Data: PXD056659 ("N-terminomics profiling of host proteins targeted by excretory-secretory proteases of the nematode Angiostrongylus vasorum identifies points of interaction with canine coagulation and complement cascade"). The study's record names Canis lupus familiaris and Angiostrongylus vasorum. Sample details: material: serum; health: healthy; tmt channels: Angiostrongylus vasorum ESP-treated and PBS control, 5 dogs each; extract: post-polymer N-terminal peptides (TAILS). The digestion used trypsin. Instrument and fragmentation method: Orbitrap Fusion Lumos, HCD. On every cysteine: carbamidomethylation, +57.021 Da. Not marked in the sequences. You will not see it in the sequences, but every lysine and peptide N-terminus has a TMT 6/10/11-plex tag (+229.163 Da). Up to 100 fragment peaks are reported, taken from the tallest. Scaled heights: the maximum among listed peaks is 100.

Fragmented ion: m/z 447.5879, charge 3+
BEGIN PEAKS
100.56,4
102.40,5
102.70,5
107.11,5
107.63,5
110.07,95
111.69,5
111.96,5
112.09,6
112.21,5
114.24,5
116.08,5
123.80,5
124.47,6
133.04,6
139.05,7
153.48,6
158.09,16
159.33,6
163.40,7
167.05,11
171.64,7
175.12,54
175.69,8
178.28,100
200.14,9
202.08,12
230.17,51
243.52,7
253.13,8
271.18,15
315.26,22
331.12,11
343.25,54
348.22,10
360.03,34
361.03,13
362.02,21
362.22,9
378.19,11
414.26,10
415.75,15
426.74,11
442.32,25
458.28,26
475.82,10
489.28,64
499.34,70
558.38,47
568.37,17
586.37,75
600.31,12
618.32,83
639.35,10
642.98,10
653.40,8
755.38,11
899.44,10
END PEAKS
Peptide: LVGSHESNIR 99%
Mods: only the fixed ones
Mass error: +0.6 ppm
Intensity explained: 66%
Bond coverage: 7 of 9
Peptide ends: one end was not made by the enzyme
Stretches of unproven order: S7-I9
Fragment assignments: 110.07 = imm. H, 618.32 = y5, 586.37 = b4, 499.34 = b3, 489.28 = y4, 175.12 = y1, 343.25 = b1, 230.17 = tag ion, 558.38 = a4, 442.32 = b2, 315.26 = a1, 568.37 = b4-H2O, 158.09 = y1-NH3, 271.18 = y2-NH3, 600.31 = y5-H2O, 202.08 = int SN, 755.38 = y6, 426.74 = b6++, 331.12 = int ESN, 378.19 = y6++, 899.44 = y8, 362.22 = b5++, 112.09 = imm. R-NH3